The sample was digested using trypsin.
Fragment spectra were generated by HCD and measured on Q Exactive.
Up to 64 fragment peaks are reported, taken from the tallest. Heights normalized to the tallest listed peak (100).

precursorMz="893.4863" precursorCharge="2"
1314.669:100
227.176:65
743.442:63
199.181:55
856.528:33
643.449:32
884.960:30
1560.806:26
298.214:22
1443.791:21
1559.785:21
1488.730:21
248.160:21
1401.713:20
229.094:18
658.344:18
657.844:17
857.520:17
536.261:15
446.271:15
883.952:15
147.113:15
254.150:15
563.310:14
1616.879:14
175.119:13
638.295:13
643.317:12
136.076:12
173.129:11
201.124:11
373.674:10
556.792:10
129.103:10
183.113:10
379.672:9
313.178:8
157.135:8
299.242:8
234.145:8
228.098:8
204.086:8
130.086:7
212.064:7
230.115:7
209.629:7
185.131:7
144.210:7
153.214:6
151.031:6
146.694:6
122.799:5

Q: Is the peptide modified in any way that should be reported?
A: No.

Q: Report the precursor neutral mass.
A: Neutral mass = 2 × (m/z − 1.00728) = 1784.958 Da.

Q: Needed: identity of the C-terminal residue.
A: Residue: arginine (R).

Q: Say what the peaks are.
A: 175.119: y1 | 446.271: y4 | 743.442: y7 | 856.528: y8 | 1314.669: y12 | 657.844: y12^2+ | 1401.713: y13 | 1488.730: y14 | 1559.785: y15 | 227.176: b2 | 298.214: b3 | 199.181: a2 | 884.960: prec-17^2+ | 173.129: internal TV-28 | 183.113: internal TV-18 | 201.124: internal TV | 658.344: y12^2+ iso1

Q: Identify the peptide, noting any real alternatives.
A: IIASSPDMDLPTVSALR
Est. probability: 0.99
Lower-ranked matches: nothing close

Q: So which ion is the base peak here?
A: Peak at m/z 1314.669, assigned y12: the last 12 residues (PDMDLPTVSALR), charge 1+.

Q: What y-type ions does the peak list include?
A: y1, y4, y7, y8, y12, y13, y14 and y15.

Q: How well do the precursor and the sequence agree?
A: The mass error is +13.3 ppm, as the calculated m/z is 893.4744.